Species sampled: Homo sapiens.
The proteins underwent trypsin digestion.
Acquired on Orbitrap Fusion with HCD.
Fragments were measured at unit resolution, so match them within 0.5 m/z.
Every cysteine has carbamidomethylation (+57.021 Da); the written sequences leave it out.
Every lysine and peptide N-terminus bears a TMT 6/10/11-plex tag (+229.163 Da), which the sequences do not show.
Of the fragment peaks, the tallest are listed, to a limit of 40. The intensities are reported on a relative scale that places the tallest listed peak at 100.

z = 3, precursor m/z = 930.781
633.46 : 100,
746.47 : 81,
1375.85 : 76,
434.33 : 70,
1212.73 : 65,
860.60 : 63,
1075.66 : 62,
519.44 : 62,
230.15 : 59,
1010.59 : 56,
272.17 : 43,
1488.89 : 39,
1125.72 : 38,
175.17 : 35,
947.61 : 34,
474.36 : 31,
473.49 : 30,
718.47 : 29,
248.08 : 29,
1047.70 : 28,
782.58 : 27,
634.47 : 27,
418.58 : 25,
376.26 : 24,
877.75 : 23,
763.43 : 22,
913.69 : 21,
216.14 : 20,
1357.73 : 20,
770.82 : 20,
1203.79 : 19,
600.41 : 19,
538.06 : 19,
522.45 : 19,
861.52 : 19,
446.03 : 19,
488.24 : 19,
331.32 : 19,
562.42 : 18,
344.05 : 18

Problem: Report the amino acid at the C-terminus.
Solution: Arginine, R.

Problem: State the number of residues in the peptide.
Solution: Peptide length = 22 residues.

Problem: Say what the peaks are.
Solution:
- 175.17: y1
- 331.32: b1
- 418.58: b2
- 434.33: y3
- 474.36: b7²⁺
- 519.44: b3
- 562.42: y4
- 633.46: b4
- 634.47: b4+i
- 718.47: a5
- 746.47: b5
- 782.58: y6
- 860.60: b6
- 861.52: b6+i
- 913.69: y15-H2O²⁺
- 947.61: b7
- 1010.59: y8
- 1047.70: a8
- 1075.66: b8
- 1125.72: y9
- 1203.79: b9
- 1212.73: y10
- 1357.73: y11-H2O
- 1375.85: y11
- 1488.89: y12

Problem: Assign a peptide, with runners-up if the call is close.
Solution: TSTNLNSQQVIYSDNNGYQMQR
Chance of being right: 0.99
Next best: none close